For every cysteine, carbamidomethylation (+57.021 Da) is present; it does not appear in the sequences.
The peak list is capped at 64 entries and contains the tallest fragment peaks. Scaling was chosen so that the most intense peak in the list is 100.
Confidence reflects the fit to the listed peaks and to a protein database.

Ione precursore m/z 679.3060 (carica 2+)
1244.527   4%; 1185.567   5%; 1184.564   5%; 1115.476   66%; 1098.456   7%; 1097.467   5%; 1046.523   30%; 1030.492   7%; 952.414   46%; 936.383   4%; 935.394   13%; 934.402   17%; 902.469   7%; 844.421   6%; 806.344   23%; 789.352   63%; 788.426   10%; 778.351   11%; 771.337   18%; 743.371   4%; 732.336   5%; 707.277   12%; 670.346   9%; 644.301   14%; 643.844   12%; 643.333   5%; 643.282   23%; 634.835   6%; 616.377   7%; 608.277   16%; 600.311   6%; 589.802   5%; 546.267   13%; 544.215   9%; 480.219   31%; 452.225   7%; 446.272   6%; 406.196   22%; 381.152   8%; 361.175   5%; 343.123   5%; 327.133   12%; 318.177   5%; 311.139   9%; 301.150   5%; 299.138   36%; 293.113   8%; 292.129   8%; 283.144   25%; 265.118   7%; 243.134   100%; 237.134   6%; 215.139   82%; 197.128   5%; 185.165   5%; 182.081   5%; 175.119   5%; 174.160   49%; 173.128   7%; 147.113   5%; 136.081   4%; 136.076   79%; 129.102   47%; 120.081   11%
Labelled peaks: 136.076 -> imm Y; 182.081 -> y1; 215.139 -> a2; 237.134 -> HV internal; 243.134 -> b2; 292.129 -> y2-H2O; 293.113 -> y2-NH3; 299.138 -> YY-CO internal; 327.133 -> YY internal; 381.152 -> GADH internal; 406.196 -> b3; 480.219 -> DHVQ internal; 546.267 -> y4; 608.277 -> b5-H2O; 643.282 -> y5-H2O; 732.336 -> y6; 771.337 -> y7-H2O; 789.352 -> y7; 934.402 -> y8-H2O; 935.394 -> y8-NH3; 952.414 -> y8; 1097.467 -> y9-H2O; 1098.456 -> y9-NH3; 1115.476 -> y9; 1244.527 -> y10
Match: LEYYGADHVQY
Confidence: 99%
Calculated mass: 1356.5986 Da; Precursor error: -0.9 ppm; Specificity: one end was not made by the enzyme; Residues the ladder does not order: A6-D7, H8-Q10

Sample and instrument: Sample details: organism: Lactiplantibacillus plantarum; strain: PCM 2675; material: extracellular vesicles; medium: MRS agar. Peptides were generated by digestion with trypsin. MS instrument: Q Exactive HF.